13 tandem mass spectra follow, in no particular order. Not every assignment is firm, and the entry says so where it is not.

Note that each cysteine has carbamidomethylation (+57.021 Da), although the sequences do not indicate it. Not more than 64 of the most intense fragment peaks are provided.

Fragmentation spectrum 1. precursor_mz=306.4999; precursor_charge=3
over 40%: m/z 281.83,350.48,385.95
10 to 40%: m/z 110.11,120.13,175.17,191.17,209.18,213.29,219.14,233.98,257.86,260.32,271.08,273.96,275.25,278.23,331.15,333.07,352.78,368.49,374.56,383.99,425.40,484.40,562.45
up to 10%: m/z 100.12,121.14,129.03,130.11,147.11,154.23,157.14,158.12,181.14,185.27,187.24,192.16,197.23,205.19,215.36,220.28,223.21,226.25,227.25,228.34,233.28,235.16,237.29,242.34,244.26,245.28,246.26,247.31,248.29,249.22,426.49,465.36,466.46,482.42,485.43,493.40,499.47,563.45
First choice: FAHHHLR
Est. probability: 98%
What each peak is:
110.11: immonium H
120.13: immonium F
175.17: y1
191.17: a2
213.29: y3++
219.14: b2
233.98: y5+++
257.86: y6+++
281.83: y4++
350.48: y5++
385.95: y6++
425.40: y3
493.40: b4
562.45: y4
563.45: y4 13C

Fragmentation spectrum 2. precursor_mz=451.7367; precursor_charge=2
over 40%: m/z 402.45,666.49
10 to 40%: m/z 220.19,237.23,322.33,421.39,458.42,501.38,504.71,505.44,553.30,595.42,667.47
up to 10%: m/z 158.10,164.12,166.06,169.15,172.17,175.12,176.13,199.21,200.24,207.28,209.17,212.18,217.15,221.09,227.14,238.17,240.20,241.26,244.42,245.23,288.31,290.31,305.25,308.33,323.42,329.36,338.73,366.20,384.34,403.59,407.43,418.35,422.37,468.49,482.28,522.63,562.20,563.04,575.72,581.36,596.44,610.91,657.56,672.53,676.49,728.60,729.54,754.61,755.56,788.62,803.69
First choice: VHACFLR
Est. probability: 98%
What each peak is:
175.12: y1
209.17: a2
220.19: b2-NH3
237.23: b2
288.31: y2
290.31: b3-H2O
308.33: b3
402.45: y6++
418.35: y3-NH3
595.42: y4
596.44: y4 13C
666.49: y5
667.47: y5 13C
728.60: b6

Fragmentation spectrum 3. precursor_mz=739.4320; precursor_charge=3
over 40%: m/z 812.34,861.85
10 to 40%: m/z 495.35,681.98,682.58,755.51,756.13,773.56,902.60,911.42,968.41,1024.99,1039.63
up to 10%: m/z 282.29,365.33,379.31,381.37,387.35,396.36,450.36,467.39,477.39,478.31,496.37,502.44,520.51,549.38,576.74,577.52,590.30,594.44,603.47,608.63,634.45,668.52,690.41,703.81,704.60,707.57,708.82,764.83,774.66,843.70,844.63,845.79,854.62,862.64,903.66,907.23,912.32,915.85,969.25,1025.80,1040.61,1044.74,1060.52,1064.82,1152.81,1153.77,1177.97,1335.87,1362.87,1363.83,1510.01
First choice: PALNVVIFPLLHEGLTDVIR
Est. probability: 90%
What each peak is:
282.29: b3
379.31: b4-NH3
387.35: y3
396.36: b4
467.39: a5
477.39: b5-H2O
478.31: b5-NH3
495.35: b5
496.37: b5 13C
502.44: y4
520.51: y9++
594.44: b6
603.47: y5
681.98: y12++
690.41: b7-NH3
707.57: b7
755.51: y13++ or y7-H2O
773.56: y7
774.66: y7 13C
812.34: y14++
854.62: b8
861.85: y15++
902.60: y8
903.66: y8 13C
911.42: y16++
968.41: y17++
1024.99: y18++
1039.63: y9
1040.61: y9 13C
1060.52: y19++
1064.82: b10
1152.81: y10
1153.77: y10 13C
1362.87: y12
1363.83: y12 13C
1510.01: y13

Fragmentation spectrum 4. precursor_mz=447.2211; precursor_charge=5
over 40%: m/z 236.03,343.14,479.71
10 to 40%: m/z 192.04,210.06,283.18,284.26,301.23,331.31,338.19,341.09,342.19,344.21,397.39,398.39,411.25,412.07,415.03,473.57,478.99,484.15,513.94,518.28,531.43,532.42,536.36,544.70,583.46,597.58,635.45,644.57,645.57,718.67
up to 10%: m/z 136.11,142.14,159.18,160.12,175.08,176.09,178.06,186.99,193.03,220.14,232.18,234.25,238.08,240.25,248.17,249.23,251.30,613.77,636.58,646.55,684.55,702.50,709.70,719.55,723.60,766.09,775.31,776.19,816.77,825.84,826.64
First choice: YHCTHEAGVHSVGLTWIHK
Est. probability: 99%
What each peak is:
159.18: immonium W
283.18: b2-H2O
301.23: b2
343.14: y5++
397.39: y3
415.03: b6++
478.99: b8++
583.46: y4
684.55: y5
718.67: b13++

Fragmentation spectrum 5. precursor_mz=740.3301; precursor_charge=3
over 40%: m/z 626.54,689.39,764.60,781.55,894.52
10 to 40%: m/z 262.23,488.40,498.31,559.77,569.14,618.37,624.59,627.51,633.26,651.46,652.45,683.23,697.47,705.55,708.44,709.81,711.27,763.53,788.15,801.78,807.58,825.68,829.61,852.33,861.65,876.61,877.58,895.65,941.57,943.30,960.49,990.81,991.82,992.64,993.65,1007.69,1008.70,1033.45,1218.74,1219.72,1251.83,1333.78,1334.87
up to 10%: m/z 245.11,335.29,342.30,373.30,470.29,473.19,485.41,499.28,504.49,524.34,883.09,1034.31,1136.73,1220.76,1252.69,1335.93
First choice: GDEAPVPPEDEAAAGAEDEPPR
Est. probability: 90%
What each peak is:
373.30: b4
470.29: b5
498.31: y4
499.28: y4 13C
559.77: b11-H2O++
569.14: b6 or b11++
763.53: b8
852.33: y8-H2O or b18-H2O++
861.65: b18++
941.57: y9

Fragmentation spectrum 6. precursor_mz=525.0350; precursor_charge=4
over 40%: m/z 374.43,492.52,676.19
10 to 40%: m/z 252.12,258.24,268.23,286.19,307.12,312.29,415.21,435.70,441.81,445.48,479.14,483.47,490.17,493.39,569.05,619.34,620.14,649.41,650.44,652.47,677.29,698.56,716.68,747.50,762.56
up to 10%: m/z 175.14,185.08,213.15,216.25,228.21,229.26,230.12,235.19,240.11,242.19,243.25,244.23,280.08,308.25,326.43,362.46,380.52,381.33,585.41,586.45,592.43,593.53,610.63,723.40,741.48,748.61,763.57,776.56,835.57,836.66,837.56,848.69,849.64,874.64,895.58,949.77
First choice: VIDPRAGTVLQEASYKGHR
Est. probability: 90%
What each peak is:
175.14: y1
213.15: b2
312.29: y2
374.43: y6++
652.47: b6
676.19: b13++
723.40: y13++
747.50: y6
748.61: y6 13C

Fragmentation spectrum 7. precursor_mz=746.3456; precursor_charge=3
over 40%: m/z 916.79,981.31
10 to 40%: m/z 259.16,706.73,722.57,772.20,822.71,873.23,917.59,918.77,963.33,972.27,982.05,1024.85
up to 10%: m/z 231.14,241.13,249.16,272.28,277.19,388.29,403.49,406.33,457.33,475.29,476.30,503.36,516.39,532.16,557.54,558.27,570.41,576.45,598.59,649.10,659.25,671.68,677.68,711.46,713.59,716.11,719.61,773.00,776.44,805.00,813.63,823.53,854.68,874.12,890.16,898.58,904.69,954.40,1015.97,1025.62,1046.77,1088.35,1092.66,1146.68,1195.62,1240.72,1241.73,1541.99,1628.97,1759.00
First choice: SAGGGAGPGGAAGGGVGGGDEPGSPAQGK
Est. probability: 65%
Not ruled out: EYWDMALSVDNHVFFAHR, 5%
The fragments do not clearly separate these candidates.
What each peak is for the leading candidate:
598.59: b18++
722.57: b11-H2O
813.63: y20++
890.16: y22++
954.40: y24++
1195.62: b18

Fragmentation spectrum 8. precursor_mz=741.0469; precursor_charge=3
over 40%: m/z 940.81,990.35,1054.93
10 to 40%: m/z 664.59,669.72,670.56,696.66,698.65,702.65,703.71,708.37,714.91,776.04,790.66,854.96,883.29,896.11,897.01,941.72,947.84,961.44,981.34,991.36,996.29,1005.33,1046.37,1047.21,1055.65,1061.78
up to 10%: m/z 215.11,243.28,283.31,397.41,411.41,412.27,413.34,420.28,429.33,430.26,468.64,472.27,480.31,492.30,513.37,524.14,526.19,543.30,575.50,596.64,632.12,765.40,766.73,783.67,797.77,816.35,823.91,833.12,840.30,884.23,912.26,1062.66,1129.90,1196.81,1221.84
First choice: EDGGPGTECRHLQQLLVRR
Est. probability: 90%
What each peak is:
412.27: y3-H2O
543.30: y4
783.67: b14++
854.96: y13++
883.29: y14++
1046.37: y18++

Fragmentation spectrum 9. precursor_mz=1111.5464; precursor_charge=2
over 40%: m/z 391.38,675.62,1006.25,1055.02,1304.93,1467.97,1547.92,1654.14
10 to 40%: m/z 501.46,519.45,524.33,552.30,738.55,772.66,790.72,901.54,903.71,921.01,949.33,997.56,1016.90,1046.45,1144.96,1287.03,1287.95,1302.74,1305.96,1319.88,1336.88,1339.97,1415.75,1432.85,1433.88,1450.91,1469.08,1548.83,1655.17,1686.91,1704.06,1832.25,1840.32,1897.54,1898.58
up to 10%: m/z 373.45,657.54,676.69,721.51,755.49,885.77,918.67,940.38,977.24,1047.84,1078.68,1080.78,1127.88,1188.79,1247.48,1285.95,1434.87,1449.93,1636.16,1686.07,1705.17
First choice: NPNGWWYCQILDGVKPFK
Est. probability: 99%
What each peak is:
373.45: y3-H2O
391.38: y3
501.46: y4-H2O
519.45: y4
552.30: b5-NH3
657.54: y6-H2O
675.62: y6
676.69: y6 13C
738.55: b6-NH3
755.49: b6
772.66: y7-H2O
790.72: y7
885.77: y8-H2O
901.54: b7-NH3
903.71: y8
918.67: b7
940.38: y15-H2O++
949.33: y15++
1006.25: y16++
1016.90: y9
1055.02: y17++
1078.68: b8
1127.88: y10-NH3
1144.96: y10
1188.79: b9-H2O
1302.74: b10-NH3
1304.93: y11
1305.96: y11 13C
1319.88: b10
1415.75: b11-NH3
1432.85: b11
1449.93: y12-H2O
1450.91: y12-NH3
1467.97: y12
1469.08: y12 13C
1547.92: b12
1548.83: b12 13C
1636.16: y13-H2O
1654.14: y13
1655.17: y13 13C
1686.07: b14-H2O
1686.91: b14-NH3
1704.06: b14
1705.17: b14 13C
1832.25: b15
1840.32: y14

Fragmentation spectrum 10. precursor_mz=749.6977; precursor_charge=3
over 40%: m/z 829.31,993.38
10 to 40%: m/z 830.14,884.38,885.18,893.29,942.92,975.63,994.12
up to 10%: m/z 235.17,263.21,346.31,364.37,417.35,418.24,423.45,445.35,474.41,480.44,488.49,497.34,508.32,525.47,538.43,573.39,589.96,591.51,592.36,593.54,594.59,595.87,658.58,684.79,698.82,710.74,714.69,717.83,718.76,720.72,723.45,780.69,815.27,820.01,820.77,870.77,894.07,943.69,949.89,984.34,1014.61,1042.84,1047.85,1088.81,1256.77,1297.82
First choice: DVEKDAIGGESM(+15.99)PIPTIDTSR
Est. probability: 85%
What each peak is:
573.39: y5-H2O
820.01: b16-H2O++
829.31: b16++
884.38: y8-H2O
942.92: b18++
993.38: b19++
1014.61: b10

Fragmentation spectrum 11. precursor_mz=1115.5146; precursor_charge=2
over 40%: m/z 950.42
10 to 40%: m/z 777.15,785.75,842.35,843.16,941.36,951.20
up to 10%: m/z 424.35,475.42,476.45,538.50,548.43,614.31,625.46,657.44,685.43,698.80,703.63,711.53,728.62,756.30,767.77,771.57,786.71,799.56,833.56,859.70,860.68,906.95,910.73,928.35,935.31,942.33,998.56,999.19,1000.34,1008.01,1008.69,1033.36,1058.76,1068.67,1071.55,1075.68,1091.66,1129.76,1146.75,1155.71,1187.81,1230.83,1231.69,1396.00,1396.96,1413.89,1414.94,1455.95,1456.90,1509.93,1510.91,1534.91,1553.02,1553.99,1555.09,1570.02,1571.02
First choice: SEDSELPPQTASEAPSEGSRR
Est. probability: 90%
What each peak is:
475.42: y4
785.75: y15++
842.35: y16++ or y8-NH3
859.70: y8
860.68: y8 13C
941.36: y18-H2O++ or y18-NH3++
950.42: y18++
1075.68: y10
1155.71: b11

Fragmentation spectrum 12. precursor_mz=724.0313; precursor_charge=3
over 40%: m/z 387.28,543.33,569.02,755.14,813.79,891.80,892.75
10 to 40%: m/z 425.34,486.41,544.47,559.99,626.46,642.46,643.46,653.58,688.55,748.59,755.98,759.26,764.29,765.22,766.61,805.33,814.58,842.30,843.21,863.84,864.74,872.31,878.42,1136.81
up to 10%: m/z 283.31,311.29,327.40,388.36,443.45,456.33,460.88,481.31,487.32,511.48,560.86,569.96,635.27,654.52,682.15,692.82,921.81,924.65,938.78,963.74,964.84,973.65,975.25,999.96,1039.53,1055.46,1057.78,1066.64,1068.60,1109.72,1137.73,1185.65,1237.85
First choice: EISLPILCNASNGSAVGVPDR as its M+1 isotope
Est. probability: 90%
What each peak is:
387.28: y3
388.36: y3 13C
425.34: b4-H2O
443.45: b4
486.41: y4 or y10++
543.33: y5
544.47: y5 13C
642.46: y6
643.46: y6 13C
653.58: b6
748.59: b7-H2O
759.26: y15++
764.29: b15++
766.61: b7
813.79: b16++
842.30: b17++
863.84: y17++
891.80: b18++

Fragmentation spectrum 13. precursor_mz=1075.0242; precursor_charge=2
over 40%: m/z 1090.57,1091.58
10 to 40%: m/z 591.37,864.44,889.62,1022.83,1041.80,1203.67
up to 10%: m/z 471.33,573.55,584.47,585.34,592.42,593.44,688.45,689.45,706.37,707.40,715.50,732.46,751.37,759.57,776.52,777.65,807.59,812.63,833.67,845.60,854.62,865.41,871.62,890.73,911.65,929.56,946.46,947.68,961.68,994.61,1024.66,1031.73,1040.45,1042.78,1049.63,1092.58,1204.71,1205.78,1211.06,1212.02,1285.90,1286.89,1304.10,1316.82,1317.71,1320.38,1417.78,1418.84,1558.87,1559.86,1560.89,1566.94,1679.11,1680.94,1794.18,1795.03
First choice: ITADMKNATLSLNSNDSEPK
Est. probability: 70%
Not ruled out: AIAESLNSCRPSDASATRSR, 20%
The fragments do not clearly separate these candidates.
What each peak is for the leading candidate:
688.45: y13++
689.45: y6
776.52: y7
929.56: b9-NH3
946.46: b9
1041.80: b10-H2O
1090.57: y10
1091.58: y10 13C
1203.67: y11
1204.71: y11 13C

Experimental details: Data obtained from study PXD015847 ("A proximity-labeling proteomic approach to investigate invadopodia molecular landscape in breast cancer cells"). The sample was obtained from Homo sapiens. BioID proximity biotinylation was used to map the in-cell neighbours of the invadopodia protein Tks5 in MDA-MB-231 breast cancer cells seeded on gelatin. Biotinylated proteins captured from cells expressing full-length Tks5-BirA*, PX-domain-deleted Tks5-BirA* (short form, not localized to invadopodia) or BirA* alone were compared by label-free quantification, with biological duplicates each injected three times. Proteolysis: trypsin. Mass spectrometer: LTQ Orbitrap Velos. Low-resolution MS/MS; allow 0.5 m/z on fragment masses.